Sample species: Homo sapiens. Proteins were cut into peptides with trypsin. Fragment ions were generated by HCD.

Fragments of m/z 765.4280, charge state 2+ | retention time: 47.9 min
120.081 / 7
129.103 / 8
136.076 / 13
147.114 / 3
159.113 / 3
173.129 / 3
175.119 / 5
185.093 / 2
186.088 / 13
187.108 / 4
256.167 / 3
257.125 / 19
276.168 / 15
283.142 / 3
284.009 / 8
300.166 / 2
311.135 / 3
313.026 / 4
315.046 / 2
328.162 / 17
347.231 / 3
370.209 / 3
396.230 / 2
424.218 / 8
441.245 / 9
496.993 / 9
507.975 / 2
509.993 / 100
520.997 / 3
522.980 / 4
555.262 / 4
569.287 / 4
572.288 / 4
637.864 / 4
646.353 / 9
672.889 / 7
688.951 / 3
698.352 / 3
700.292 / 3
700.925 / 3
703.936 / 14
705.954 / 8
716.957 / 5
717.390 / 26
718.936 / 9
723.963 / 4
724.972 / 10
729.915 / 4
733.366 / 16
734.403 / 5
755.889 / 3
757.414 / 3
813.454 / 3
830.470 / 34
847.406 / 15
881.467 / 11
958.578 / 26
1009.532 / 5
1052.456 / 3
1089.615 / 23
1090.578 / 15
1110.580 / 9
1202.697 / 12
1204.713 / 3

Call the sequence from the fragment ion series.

The precursor at m/z 765.4280 with charge 2+ has a neutral mass of 1528.841 Da.

y ladder, read from the C-terminal end, beginning with water plus a proton (19.018):
y1 175.119: +156.101 = R
y2 276.168: +101.049 = T
y 646.353: +370.185 = a gap, not read here
y 717.390: +71.037 = A
y 830.470: +113.080 = L/I
y 958.578: +128.108 = K
y 1089.615: +131.037 = M
y 1202.697: +113.082 = L/I
Remaining mass between the last y ion and MH+: 327.15 = a gap, not read here

Series: b; read from: N-terminus; start: a proton (1.007):
b2 186.088: +185.081 = tentatively A + N, or G + Q, order unknown
b3 257.125: +71.037 = A
b4 328.162: +71.037 = A
b5 441.245: +113.083 = L/I
b6 572.288: +131.043 = M

Result: {185.081}AALMKLA{370.185}TR, incomplete where a mass is shown. I and L are not distinguished.

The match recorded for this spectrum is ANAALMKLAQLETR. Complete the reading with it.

The gap of 185.081 is AN, calculated 185.080.
The gap of 370.185 is QLE, calculated 370.185.
Peptide mass: 1528.840 Da (calculated).

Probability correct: 99%
Assignments:
  175.119 y1+
  186.088 b2+
  256.167 internal AAL
  257.125 b3+
  276.168 y2+
  300.166 a4+
  311.135 b4-NH3+
  328.162 b4+
  370.209 internal NAAL
  424.218 b5-NH3+
  441.245 b5+
  555.262 b6-NH3+
  572.288 b6+
  646.353 y5+
  672.889 y12++
  717.390 y6+
  729.915 y13++
  830.470 y7+
  958.578 y8+
  1089.615 y9+
  1202.697 y10+